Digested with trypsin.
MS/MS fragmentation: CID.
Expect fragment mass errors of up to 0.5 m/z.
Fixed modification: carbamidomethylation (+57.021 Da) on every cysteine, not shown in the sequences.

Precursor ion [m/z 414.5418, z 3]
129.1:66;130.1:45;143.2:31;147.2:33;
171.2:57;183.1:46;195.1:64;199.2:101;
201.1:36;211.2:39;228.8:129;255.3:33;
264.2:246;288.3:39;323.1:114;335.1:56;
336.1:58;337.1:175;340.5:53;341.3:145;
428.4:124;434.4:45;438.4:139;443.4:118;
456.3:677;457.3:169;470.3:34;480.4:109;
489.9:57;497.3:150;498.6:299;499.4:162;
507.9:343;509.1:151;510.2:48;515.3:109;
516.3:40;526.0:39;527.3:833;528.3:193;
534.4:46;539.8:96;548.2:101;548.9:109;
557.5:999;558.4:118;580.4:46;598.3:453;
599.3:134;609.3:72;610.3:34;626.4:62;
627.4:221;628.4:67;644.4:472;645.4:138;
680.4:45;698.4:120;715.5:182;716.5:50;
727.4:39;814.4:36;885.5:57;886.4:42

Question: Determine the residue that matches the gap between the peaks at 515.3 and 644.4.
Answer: The separation is 129.1, consistent with glutamate (E) at residue mass 129.0.

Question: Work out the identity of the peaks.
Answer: y1-H2O = 129.1 | y1 = 147.2 | y3^2 = 171.2 | b2-NH3 = 211.2 | y4^2 = 228.8 | y5^2 = 264.2 | b6^2 or y3-H2O = 323.1 | y3 = 341.3 | b4 = 428.4 | y4-H2O = 438.4 | y9^2 = 443.4 | y4 = 456.3 | y4 13C = 457.3 | b5-H2O = 497.3 | y10^2 = 507.9 | b5 = 515.3 | b5 13C = 516.3 | y5 = 527.3 | y5 13C = 528.3 | b11^2 or y11-H2O^2 = 548.2 | y11^2 = 557.5 | y6 = 598.3 | y6 13C = 599.3 | b6-H2O = 626.4 | b6-NH3 = 627.4 | b6-NH3 13C = 628.4 | b6 = 644.4 | b6 13C = 645.4 | b7-NH3 = 698.4 | b7 = 715.5 | b7 13C = 716.5 | y7 = 727.4 | y8 = 814.4 | y9 = 885.5

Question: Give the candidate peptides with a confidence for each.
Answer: {"KVEASEAADGHK": 0.99}